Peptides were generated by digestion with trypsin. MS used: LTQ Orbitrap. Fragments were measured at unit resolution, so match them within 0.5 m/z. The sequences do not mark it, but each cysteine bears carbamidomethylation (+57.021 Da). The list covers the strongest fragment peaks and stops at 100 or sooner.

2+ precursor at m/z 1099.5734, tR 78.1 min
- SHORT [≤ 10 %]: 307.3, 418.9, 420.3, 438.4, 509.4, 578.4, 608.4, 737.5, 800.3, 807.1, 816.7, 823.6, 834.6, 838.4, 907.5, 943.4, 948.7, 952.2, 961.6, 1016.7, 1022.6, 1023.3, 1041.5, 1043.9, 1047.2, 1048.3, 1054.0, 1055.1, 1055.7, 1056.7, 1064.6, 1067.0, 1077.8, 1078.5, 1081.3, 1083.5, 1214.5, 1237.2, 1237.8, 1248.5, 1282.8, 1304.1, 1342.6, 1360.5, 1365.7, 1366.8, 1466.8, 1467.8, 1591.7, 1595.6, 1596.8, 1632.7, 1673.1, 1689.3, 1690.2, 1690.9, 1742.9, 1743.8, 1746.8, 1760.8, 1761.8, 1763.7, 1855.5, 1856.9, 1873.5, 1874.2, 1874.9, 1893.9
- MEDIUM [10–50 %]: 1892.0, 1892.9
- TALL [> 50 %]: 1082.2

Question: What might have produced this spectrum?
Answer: LQTFLETQSQALTEVAMPGK(+6.02), confident

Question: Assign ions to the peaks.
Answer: 438.4 -> y4, 509.4 -> y5, 737.5 -> y7, 838.4 -> y8, 1237.8 -> y12, 1365.7 -> y13, 961.6 -> b8, 1760.8 -> b16, 1892.0 -> b17, 1690.9 -> y16-H2O, 816.7 -> b7-NH3, 943.4 -> b8-H2O, 1742.9 -> b16-H2O, 1874.2 -> b17-H2O, 1874.9 -> b17-NH3, 1366.8 -> y13 M+1, 1743.8 -> b16-H2O M+1, 1761.8 -> b16 M+1, 1892.9 -> b17 M+1

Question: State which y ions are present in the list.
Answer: y4, y5, y7, y8, y12 and y13.